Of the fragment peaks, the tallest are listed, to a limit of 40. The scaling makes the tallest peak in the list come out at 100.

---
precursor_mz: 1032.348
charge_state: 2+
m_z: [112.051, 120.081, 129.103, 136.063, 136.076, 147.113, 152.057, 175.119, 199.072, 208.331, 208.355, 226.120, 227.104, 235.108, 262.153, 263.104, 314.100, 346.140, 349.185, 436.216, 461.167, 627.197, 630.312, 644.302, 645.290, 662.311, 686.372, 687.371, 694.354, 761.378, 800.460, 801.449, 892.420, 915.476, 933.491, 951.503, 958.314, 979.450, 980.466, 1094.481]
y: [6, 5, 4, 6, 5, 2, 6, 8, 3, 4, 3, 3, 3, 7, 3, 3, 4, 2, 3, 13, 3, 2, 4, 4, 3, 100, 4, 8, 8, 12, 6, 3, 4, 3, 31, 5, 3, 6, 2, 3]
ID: DFT[+79.9663]DDS[+79.9663]EDSMVPESSSR
Probability correct: 99%
PTMs: phosphorylation on T3 and phosphorylation on S6
Backbone bonds with an ion: 10 of 16
Observed mass: 2062.681 Da
Annotated peaks:
mz,ion
120.081,imm. F
175.119,y1
227.104,int(PE)
235.108,a2
262.153,y2
263.104,b2
346.140,b3-H3PO4
349.185,y3
436.216,y4
461.167,b4-H3PO4
644.302,y6-H2O
645.290,y6-NH3
662.311,y6
761.378,y7
892.420,y8
979.450,y9
1094.481,y10

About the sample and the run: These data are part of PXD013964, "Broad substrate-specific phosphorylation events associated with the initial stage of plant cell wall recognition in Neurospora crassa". Origin (species): Neurospora crassa. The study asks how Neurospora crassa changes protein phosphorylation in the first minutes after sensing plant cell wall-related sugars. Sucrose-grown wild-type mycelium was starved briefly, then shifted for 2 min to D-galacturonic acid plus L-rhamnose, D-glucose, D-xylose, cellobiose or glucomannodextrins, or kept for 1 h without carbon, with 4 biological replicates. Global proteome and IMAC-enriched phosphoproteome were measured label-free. Sample conditions: strain: FGSC 2489; genotype: wild type; medium: Vogel's salts, pre-grown on 2% sucrose; treatment: D-galacturonic acid + L-rhamnose; dose: 1 mM each; time: 2 minute; extract: IMAC phosphopeptide enrichment. Digestion protease: trypsin. Instrument for these spectra: Q Exactive.